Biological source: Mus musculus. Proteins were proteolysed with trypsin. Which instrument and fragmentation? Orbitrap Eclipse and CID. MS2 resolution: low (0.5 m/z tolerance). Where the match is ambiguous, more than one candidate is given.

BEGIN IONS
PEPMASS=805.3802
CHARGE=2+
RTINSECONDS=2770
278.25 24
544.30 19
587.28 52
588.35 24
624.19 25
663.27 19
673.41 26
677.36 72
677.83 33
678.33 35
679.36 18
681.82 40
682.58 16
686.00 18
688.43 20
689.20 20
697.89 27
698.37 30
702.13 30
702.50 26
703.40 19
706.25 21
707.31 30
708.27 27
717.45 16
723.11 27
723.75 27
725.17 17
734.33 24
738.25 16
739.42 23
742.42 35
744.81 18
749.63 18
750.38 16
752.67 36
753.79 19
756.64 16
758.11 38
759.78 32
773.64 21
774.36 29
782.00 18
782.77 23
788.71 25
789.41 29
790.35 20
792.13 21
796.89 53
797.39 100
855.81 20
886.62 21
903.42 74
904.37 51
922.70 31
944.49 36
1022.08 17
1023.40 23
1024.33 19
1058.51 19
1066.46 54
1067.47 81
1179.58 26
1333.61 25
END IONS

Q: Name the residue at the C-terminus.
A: R, arginine.

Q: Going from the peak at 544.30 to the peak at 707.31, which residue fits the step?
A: Taking the difference yields 163.01, in agreement with tyrosine (Y), residue mass 163.06.

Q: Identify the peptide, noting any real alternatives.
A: SEVDLYNSDPLVCR
Estimated confidence: 0.99

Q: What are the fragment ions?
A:
y2	278.25
y5	587.28
y7	789.41
y8	903.42
y9	1066.46
y10	1179.58
b5	544.30
b6	707.31
b9	1023.40
y5 M+1	588.35
y8 M+1	904.37
b9 M+1	1024.33

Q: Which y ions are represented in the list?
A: y2, y5, y7, y8, y9 and y10.